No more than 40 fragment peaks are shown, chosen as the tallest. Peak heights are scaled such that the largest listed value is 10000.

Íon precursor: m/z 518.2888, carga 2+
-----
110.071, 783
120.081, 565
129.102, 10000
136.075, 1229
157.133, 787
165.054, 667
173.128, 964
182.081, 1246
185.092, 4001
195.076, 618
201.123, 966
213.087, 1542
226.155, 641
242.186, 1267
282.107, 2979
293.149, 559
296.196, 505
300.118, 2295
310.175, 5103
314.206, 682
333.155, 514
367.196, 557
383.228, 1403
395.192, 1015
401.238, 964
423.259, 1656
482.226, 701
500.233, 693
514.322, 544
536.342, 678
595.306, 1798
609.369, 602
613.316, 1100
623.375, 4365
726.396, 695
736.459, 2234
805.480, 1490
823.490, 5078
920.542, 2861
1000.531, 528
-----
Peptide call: DPSLSLIKY, confident, 99%
Mods: none | Molecular formula: C48H78N10O15 | Calculated monoisotopic mass: 1034.5648 Da | Bonds covered: 8 of 8 | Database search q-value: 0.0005 | From protein: Dolichyl-diphosphooligosaccharide--protein glycosyltransferase 48 kDa subunit (DDOST, P39656) | Protein positions: 81-89
Labelled peaks: y1 (182.081); y2 (310.175); y3 (423.259); y4 (536.342); y5 (623.375); y6 (736.459); y7 (823.490); y8 (920.542); b2 (213.087); b3 (300.118); b5 (500.233); b6 (613.316); b7 (726.396); y2-NH3 (293.149); y7-H2O (805.480); b2-H2O (195.076); b3-H2O (282.107); b4-H2O (395.192); b5-H2O (482.226); b6-H2O (595.306); a2 (185.092); int. SL-CO (173.128); int. SL (201.123); int. IK (242.186); int. LSL-H2O (296.196); int. LSL (314.206); int. SLSL (401.238); immonium Y (136.075)

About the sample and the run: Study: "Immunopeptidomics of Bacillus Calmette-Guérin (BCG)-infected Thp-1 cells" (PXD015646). The study looks for mycobacterial peptides presented by HLA molecules on THP-1 macrophages infected with BCG, to find new tuberculosis vaccine antigens. HLA class I (W6/32) peptides were eluted from infected cells under several conditions (live or heat-killed BCG, with or without IFN-gamma plus anti-IL10, harvested at 1 or 7 days). Each sample was split into two HPLC fraction pools. Experimental condition: organism: Homo sapiens infected with Mycobacterium bovis BCG; strain: THP-1; material: macrophage-like cells (PMA-differentiated); treatment: infection with BCG-GFP; extract: HLA class I-bound peptides (W6/32 immunoprecipitation); fraction: pooled even HPLC fractions. Keep in mind that nobody digested this sample with a protease before measuring it. Acquisition instrument: Orbitrap Fusion Lumos.